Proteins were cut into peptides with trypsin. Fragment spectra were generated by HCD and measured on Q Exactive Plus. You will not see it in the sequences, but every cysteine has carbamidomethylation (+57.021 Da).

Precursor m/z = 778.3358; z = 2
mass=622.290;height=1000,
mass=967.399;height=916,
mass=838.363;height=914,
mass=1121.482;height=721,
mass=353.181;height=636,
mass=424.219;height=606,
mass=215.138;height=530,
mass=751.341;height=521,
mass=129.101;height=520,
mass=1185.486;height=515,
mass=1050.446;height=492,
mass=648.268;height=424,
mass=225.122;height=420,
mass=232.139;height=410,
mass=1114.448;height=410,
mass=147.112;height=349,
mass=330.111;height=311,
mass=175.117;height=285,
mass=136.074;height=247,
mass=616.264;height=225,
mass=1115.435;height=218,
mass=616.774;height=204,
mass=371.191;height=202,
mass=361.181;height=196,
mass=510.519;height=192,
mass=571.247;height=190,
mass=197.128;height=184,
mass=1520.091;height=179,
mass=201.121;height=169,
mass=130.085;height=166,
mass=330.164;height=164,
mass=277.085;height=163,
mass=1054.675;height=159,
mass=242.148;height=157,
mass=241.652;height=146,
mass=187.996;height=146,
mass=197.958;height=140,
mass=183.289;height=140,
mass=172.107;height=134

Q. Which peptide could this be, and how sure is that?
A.
* ELQAM(ox)ESEGGFEGR - 99%

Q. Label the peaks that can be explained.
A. 175.12 (y1), 215.14 (a2), 225.12 (b2-H2O), 232.14 (y2), 242.15 (int LQ), 277.09 (int M(ox)E), 353.18 (b3-H2O), 361.18 (y3), 371.19 (b3), 424.22 (b4-H2O), 571.25 (b5-H2O), 622.29 (y6), 648.27 (y12-H2O++), 751.34 (y7), 838.36 (y8), 967.40 (y9), 1050.45 (y10-CH4SO), 1114.45 (y10), 1121.48 (y11-CH4SO), 1185.49 (y11)

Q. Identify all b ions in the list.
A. b3.

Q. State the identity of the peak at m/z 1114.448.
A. m/z 1114.448 is labelled y10, which refers to the last 10 residues (MESEGGFEGR), charge 1+.